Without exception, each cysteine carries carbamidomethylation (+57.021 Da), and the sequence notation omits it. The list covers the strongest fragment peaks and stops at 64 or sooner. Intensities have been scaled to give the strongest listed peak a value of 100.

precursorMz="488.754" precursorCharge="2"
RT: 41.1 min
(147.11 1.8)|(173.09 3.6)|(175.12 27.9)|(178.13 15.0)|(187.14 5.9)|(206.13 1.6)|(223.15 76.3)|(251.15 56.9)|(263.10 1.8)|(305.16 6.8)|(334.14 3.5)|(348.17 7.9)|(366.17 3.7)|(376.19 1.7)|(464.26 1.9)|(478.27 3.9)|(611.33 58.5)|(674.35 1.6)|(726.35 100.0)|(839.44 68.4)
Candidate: HLDFAAFR [very high]
PTMs: none
Chemical formula: C46H65N13O11
Theoretical neutral mass: 975.4926 Da
Explained intensity: 93%
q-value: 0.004
Stretches of unproven order: A5-F7
Peak labels: 726.35 y_6; 223.15 a_2; 839.44 y_7; 611.33 y_5; 251.15 b_2; 175.12 y_1; 348.17 b_3-H2O; 305.16 y_2-NH3; 366.17 b_3; 334.14 int(DFA); 464.26 y_4; 263.10 int(DF); 376.19 y_3-NH3

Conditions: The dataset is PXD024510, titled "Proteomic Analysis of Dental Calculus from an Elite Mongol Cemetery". Recorded for this sample: organism: Homo sapiens; material: dental calculus (archaeological); extract: SP3 protein extraction, trypsin digest. Protease: trypsin. Spectra from Q Exactive.